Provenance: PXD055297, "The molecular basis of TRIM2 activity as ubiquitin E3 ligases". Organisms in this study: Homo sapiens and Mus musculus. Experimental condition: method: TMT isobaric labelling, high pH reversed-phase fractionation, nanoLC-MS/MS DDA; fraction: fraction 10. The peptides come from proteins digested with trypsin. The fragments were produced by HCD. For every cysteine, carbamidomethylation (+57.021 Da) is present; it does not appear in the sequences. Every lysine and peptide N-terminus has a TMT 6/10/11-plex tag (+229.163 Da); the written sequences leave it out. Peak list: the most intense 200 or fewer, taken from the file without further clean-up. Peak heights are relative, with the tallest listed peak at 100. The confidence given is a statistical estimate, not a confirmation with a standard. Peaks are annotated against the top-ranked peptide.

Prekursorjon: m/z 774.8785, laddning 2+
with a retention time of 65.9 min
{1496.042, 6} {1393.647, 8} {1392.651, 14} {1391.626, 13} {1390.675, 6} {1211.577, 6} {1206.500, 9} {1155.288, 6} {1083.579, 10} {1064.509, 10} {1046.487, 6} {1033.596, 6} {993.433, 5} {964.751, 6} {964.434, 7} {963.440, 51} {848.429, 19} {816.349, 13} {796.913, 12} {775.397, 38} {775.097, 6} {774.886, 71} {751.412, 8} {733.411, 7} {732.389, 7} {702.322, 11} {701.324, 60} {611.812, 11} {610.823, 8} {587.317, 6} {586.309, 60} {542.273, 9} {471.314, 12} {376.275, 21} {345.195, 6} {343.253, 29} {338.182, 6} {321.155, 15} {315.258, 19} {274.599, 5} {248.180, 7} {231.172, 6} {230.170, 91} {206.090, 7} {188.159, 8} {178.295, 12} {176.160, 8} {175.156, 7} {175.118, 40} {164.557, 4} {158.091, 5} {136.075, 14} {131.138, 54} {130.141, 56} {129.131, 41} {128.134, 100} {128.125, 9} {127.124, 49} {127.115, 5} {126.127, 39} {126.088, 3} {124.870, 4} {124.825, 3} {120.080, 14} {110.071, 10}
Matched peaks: 175.118 is y1 +R, 338.182 is y2 +Y, 701.324 is y5 +DTF, 816.349 is y6 +N[Deamidated], 1206.500 is y9 +QDF, 343.253 is b1 +I, 471.314 is b2 +Q, 733.411 is b4 +DF, 848.429 is b5 +N[Deamidated], 1064.509 is b7 +DT, 1211.577 is b8 +F, 158.091 is y1-NH3, 321.155 is y2-NH3, 1046.487 is b7-H2O, 315.258 is a1, 120.080 is imm(F), 136.075 is imm(Y), 230.170 is cleaved tag, 126.127 is tag reporter, 127.124 is tag reporter, 128.125 is tag reporter, 128.134 is tag reporter, 129.131 is tag reporter, 130.141 is tag reporter, 131.138 is tag reporter, 231.172 is cleaved tag isotope, 702.322 is y5 isotope
Sequence: IQDFN[Deamidated]DTFYR
How sure: 98%
Error: -2.2 ppm
Share of listed intensity explained: 60%
Backbone bonds with an ion: 7 of 9
Measured neutral mass: 1547.742 Da
Stretches of unproven order: D3-F4, D6-T7